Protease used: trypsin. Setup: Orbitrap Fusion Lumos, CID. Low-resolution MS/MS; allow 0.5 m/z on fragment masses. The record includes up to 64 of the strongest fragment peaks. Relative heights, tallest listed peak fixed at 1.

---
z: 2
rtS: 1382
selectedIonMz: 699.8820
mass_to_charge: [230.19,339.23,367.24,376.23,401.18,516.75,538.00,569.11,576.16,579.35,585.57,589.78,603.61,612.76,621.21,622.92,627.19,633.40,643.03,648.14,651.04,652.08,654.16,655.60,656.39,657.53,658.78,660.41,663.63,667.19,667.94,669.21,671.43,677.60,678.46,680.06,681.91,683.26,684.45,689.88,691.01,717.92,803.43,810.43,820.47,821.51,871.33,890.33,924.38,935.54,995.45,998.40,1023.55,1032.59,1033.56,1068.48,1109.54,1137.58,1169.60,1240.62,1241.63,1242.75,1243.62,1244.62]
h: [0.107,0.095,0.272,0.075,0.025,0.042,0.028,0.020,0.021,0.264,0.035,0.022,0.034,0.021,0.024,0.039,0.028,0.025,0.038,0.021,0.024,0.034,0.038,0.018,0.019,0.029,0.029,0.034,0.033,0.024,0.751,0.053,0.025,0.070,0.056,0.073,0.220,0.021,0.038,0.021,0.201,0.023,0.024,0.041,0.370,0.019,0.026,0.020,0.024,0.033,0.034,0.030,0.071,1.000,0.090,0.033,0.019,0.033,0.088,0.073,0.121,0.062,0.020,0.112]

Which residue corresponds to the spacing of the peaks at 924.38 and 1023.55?
That is a gap of 99.17, so it matches valine (V) (residue mass 99.07).

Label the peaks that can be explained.
* 339.23 = a(1)
* 367.24 = b(1)
* 376.23 = y(1)
* 579.35 = b(3)
* 660.41 = y(4)
* 691.01 = prec-H2O(2+)
* 803.43 = y(5)-NH3
* 810.43 = b(5)
* 820.47 = y(5)
* 821.51 = y(5) M+1
* 924.38 = b(6)
* 935.54 = y(6)
* 1023.55 = b(7)
* 1032.59 = y(7)
* 1033.56 = y(7) M+1

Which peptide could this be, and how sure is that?
[TMT6plex]-HPDC[Carbamidomethyl]ANVK[TMT6plex]
Match confidence: near certain
Also possible: none close

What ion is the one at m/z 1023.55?
Identity of m/z 1023.55: b(7) - the first 7 residues (HPDCANV), charge 1+.

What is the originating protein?
E3 ubiquitin-protein ligase TRIP12 (TRIP12, Q14669), residues 1273 to 1280.